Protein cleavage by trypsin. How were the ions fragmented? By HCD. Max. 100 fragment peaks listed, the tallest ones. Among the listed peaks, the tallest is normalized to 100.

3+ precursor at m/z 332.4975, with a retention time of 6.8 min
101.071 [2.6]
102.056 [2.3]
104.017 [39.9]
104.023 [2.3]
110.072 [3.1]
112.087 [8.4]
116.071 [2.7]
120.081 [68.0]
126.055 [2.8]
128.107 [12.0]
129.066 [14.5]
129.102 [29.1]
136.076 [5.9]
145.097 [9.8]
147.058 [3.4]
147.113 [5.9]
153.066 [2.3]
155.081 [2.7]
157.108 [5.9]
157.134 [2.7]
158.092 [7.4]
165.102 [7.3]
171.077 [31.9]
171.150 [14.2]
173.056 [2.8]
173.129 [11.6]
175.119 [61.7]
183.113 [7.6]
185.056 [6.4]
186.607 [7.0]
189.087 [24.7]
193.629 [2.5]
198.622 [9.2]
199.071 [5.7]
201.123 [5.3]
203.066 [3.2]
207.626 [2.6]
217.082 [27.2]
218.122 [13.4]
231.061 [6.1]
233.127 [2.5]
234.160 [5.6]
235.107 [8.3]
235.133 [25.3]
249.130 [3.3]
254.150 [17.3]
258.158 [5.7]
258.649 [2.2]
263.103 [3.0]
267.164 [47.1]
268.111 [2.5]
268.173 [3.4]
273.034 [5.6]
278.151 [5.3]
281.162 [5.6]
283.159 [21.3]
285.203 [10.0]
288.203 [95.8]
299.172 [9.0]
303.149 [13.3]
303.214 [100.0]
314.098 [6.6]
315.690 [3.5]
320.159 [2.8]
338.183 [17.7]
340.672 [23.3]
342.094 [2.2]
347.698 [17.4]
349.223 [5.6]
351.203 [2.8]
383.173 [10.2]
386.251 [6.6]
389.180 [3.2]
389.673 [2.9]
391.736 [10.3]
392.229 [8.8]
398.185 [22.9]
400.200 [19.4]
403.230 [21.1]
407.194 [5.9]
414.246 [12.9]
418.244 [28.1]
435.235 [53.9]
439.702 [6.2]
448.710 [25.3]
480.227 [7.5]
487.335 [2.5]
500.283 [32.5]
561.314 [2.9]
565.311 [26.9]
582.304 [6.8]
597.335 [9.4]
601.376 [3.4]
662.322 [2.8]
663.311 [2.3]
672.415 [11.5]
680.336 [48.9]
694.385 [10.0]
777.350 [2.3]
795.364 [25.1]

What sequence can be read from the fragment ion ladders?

Since the precursor at m/z 332.4975 has charge 3+, its neutral mass is 994.471 Da.

y series (read from the C-terminus; start 19.018, water plus a proton):
y1 175.119: +156.101 = R
y2 303.214: +128.095 = K
y3 418.244: +115.030 = D
y4 565.311: +147.067 = F
y5 680.336: +115.025 = D
y6 795.364: +115.028 = D
Between the last y ion and the whole peptide (MH+): 200.11 = a gap consistent with L/I + S, or T + V

These singly charged ions give only part of the sequence: {200.11}DDFDKR.

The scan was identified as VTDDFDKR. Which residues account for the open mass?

200.11 = VT (calculated 200.116)
Peptide mass: 994.472 Da (calculated).

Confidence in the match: 99%
Annotation:
Imm-R-17: 112.087
Imm-F: 120.081
y1-18: 157.108
y1-17: 158.092
a2: 173.129
y1: 175.119
b2-18: 183.113
b2: 201.123
y4^2+: 283.159
y2-18: 285.203
y2: 303.214
y5^2+: 340.672
y6-18^2+: 389.180
y6-17^2+: 389.673
y6^2+: 398.185
y3: 418.244
y7-18^2+: 439.702
y7^2+: 448.710
y4: 565.311
y5-18: 662.322
y5-17: 663.311
y5: 680.336
y6-18: 777.350
y6: 795.364